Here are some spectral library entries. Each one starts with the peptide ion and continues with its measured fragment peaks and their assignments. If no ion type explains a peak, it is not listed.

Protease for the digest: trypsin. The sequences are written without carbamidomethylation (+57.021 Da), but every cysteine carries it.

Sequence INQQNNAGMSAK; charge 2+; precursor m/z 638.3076
86.0987 31 immonium L/I
211.1053 17 b2-NH3
228.1311 58 b2
493.2458 100 y5
564.2782 35 y6
661.2870 29 y7-NH3
774.3436 13 y8-H2O
783.3776 12 b7
792.3802 59 y8
903.4131 42 y9-NH3
920.4263 67 y9
1031.4470 35 y10-NH3
1048.4806 65 y10
1162.5072 23 y11
ID confidence: firm

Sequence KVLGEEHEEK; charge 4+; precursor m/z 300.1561
86.0960 27 immonium L/I
110.0702 24 immonium H
129.1018 53 y1-H2O
130.0852 12 y1-NH3
147.1128 18 y1
228.1710 30 b2
258.1429 6 y2-H2O
276.1506 7 y2
313.2541 7 a3
341.2596 7 b3
387.1948 9 y3-H2O
391.6755 9 y6-H2O(2+)
396.1541 8 internal EEH
405.1924 6 y3
453.2303 12 b8-NH3(2+)
542.2461 11 y4
653.2958 7 y5-H2O
671.3034 10 y5
800.3516 8 y6
839.3588 13 y7-H2O
857.3654 100 y7
ID confidence: firm

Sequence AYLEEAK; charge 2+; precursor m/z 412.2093
86.0953 1 immonium L/I
129.1012 1 y1-H2O
136.0733 18 immonium Y
147.1099 2 y1
200.1366 1 y2-H2O
207.1086 47 a2
218.1463 9 y2
235.1041 18 b2
243.1303 5 internal LE
249.1560 2 internal YL-CO
277.1506 1 internal YL
329.1779 6 y3-H2O
330.1270 2 internal EEA
347.1918 8 y3
348.1900 2 b3
443.2118 3 internal LEEA
458.2227 5 y4-H2O
476.2329 24 y4
589.3161 100 y5
752.3832 13 y6
ID confidence: firm

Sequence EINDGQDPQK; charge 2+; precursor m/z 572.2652
129.1024 4 y1-H2O
147.1104 9 y1
215.1351 78 a2
243.1308 11 b2
258.1418 10 y2-NH3
339.1684 16 b3-H2O
355.1957 5 y3-NH3
357.1733 5 b3
372.2216 100 y3
454.1919 12 b4-H2O
469.2435 4 y4-H2O
470.2296 4 y4-NH3
487.2511 24 y4
597.3102 5 y5-H2O
598.2764 4 y5-NH3
615.3139 9 y5
655.2979 5 y6-NH3
672.3320 59 y6
755.2767 4 b7-NH3
772.3203 5 b7
787.3619 27 y7
884.3743 4 y8-NH3
901.3854 50 y8
ID confidence: firm